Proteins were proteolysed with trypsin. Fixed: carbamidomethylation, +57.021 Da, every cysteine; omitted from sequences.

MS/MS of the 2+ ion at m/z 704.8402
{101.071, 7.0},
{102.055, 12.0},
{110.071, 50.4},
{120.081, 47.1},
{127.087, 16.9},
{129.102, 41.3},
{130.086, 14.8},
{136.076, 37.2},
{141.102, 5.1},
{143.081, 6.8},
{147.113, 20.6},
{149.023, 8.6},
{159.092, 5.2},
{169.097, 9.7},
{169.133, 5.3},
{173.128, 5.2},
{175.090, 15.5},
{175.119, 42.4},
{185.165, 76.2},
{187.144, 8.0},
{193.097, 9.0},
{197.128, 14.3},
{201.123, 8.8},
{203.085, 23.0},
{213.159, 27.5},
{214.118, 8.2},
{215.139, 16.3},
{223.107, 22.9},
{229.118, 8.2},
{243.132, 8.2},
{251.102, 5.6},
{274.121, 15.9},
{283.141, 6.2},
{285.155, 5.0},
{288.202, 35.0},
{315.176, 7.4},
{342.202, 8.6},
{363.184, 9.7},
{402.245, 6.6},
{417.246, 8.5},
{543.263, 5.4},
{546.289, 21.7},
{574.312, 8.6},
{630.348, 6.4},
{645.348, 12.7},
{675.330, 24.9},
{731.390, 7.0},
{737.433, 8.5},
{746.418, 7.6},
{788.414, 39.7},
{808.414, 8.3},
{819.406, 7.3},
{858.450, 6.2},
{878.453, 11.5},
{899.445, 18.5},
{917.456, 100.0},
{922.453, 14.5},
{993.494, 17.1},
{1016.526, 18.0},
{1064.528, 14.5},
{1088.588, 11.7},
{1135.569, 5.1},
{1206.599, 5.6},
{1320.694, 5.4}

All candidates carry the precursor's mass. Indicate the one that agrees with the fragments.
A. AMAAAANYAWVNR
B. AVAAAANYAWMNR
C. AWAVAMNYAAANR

A, peptide AMAAAANYAWVNR.

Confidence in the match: very high, 99%
Peak annotations:
imm. Y 136.076
imm. W 159.092
a2 175.090
y1 175.119
b2 203.085
internal AAA 214.118
b3 274.121
internal AAAA 285.155
y4 574.312
y5 645.348
y6 808.414
y7 922.453
y8 993.494
y9 1064.528
y10 1135.569
y11 1206.599